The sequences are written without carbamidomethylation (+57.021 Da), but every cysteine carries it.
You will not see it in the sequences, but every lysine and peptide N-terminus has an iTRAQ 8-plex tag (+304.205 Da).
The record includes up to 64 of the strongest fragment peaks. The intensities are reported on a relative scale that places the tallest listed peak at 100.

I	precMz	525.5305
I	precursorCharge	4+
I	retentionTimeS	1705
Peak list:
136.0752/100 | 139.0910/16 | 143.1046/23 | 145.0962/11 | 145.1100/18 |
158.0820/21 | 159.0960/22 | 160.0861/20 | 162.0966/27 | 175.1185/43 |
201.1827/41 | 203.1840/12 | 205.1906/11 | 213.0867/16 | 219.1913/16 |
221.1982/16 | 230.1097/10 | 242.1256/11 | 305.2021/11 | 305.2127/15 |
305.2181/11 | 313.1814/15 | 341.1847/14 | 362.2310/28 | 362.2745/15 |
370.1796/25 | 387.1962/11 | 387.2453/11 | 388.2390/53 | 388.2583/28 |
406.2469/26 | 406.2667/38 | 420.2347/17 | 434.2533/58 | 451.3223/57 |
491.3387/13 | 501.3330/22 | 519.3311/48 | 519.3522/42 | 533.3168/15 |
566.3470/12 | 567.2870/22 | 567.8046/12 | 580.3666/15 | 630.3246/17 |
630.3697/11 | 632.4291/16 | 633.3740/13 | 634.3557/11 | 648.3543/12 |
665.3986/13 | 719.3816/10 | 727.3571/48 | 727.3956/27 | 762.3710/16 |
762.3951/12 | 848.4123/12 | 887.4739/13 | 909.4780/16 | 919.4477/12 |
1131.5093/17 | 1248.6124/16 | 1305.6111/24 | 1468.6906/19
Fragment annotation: [(451.3223, "y1"), (305.2021, "y3^2"), (434.2533, "b1"), (406.2667, "a1"), (136.0752, "imm Y"), (305.2127, "cleaved tag")]
Proposed peptides:
1) EAWGNPSSPYPTGK	uncertain
2) TIIYGNSYRPSGVPDR	outside chance
Observed mass: 2098.093 Da

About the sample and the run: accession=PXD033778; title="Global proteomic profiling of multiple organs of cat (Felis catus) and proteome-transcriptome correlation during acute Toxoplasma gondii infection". Material from Felis catus was analysed. Recorded for this sample: time: 7 days post-infection. Digestion of the proteins employed trypsin. Data were collected on TripleTOF 5600.